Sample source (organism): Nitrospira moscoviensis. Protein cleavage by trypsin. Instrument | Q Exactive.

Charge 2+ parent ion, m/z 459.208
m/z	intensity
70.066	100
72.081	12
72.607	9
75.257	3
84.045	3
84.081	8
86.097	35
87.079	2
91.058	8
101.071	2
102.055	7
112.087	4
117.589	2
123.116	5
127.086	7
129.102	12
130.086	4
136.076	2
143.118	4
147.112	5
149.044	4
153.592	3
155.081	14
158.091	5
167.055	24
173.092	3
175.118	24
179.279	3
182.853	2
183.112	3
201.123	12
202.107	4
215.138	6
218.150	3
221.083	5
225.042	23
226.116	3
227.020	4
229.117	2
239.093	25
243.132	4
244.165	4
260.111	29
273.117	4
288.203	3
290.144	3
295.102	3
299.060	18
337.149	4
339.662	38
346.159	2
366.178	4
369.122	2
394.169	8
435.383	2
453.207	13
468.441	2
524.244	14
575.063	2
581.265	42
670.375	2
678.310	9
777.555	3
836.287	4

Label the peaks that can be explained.
175.118: y1
290.144: y2
453.207: y3
524.244: y4
581.265: y5
339.662: y6++
337.149: b4
394.169: b5
158.091: y1-NH3
273.117: y2-NH3
366.178: y7-H2O++
84.045: a1
127.086: internal PG-CO
155.081: internal PG
226.116: internal GAP
70.066: immonium P
101.071: immonium Q
112.087: immonium R-NH3
136.076: immonium Y

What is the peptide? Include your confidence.
[-17.0265]-QGAPGAYDR - 99%

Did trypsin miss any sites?
None.

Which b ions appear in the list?
b4 and b5.

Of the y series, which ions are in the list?
y1, y2, y3, y4, y5 and y6.

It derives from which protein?
Nitroreductase (NITMOv2_0027, A0A0K2G684), residues 60 to 68.